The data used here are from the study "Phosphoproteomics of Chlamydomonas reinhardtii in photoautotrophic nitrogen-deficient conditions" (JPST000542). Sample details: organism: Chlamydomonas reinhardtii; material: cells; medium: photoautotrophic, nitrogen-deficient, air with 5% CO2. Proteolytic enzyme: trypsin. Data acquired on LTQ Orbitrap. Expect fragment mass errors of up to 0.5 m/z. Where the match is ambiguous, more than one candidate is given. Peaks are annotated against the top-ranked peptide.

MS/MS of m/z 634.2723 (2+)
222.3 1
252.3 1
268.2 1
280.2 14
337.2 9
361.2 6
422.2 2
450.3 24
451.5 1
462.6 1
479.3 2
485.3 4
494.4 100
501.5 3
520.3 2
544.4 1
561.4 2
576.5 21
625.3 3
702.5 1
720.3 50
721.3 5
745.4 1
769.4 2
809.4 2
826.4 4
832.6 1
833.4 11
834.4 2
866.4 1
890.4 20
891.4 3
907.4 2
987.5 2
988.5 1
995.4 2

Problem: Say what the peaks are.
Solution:
  361.2 y_3
  720.3 y_6
  833.4 y_7
  890.4 y_8
  987.5 y_9
  494.4 y_9^2+
  907.4 b_8
  485.3 y_9-18^2+
  280.2 b_3-98
  337.2 b_4-98
  450.3 b_5-98
  809.4 b_8-98
  866.4 b_9-98
  995.4 b_10-98
  520.3 a_5
  625.3 prec-18^2+
  451.5 b_5-98 iso1
  721.3 y_6 iso1
  834.4 y_7 iso1
  891.4 y_8 iso1
  988.5 y_9 iso1

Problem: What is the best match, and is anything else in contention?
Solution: S(ph)LPGLPM(ox)DGER
P(correct): 0.99

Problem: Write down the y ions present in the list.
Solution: y3, y6, y7, y8 and y9.

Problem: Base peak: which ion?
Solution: It is y_9^2+ at m/z 494.4: the last 9 residues (PGLPMDGER), charge 2+.

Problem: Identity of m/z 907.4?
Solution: The signal at m/z 907.4 is annotated b_8: the first 8 residues (SLPGLPMD), charge 1+.